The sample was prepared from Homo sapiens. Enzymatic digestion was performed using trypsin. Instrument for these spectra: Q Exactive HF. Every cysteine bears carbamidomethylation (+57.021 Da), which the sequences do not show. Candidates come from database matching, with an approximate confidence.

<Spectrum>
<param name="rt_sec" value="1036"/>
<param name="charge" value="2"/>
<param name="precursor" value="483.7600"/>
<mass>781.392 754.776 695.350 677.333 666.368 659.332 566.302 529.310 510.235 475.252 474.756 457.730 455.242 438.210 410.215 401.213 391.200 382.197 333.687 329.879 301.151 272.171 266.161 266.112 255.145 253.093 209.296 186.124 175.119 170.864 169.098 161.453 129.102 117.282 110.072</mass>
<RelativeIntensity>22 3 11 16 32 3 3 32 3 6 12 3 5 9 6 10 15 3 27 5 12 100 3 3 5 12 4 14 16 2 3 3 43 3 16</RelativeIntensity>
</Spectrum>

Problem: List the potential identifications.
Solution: GKDHKEPR
Confidence in the match: 99%
Competing matches: none found

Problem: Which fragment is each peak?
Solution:
272.17 → y2
529.31 → y4
666.37 → y5
333.69 → y5^2+
781.39 → y6
175.12 → y1
110.07 → imm(H)
677.33 → b6-18
391.20 → y6^2+
186.12 → b2
301.15 → b3
253.09 → DH internal
474.76 → prec-18^2+
695.35 → b6
401.21 → y3
438.21 → b4
410.22 → a4
255.15 → y2-17
169.10 → b2-17
382.20 → y6-18^2+
266.16 → HK internal
566.30 → b5

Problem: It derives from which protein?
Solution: Adipocyte enhancer-binding protein 1 (AEBP1, Q8IUX7), residues 361 to 368.

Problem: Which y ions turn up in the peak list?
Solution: y1, y2, y3, y4, y5 and y6.

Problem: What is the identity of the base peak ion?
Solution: m/z 272.171 is y2: the last 2 residues (PR), charge 1+.

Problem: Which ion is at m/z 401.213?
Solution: m/z 401.213 is labelled y3, which refers to the last 3 residues (EPR), charge 1+.